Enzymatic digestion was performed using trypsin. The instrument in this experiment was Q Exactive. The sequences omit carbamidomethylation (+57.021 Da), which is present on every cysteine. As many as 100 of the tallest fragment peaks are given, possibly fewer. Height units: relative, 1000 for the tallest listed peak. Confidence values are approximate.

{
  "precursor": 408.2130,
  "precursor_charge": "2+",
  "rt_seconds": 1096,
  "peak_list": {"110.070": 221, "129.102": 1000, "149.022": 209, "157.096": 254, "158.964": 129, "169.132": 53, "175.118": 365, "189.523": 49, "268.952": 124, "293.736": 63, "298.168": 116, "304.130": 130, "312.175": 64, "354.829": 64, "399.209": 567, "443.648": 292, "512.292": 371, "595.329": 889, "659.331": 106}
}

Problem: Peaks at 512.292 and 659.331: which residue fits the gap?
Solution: They sit 147.039 apart, and that matches methionine (M) with oxidation (residue mass 147.035).

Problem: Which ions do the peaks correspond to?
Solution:
ion	m/z
y1	175.118
y2	312.175
y3	399.209
y4	512.292
y5	659.331
b2	157.096
b3	304.130
y5-CH4SO	595.329
a2	129.102
imm(H)	110.070

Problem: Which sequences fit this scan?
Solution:
1. GVM[Oxidation]LSHR (firm, 99%)

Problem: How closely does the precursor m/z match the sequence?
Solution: Error -0.6 ppm vs. calculated m/z 408.2133.

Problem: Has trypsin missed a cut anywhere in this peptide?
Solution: Missed sites: 0.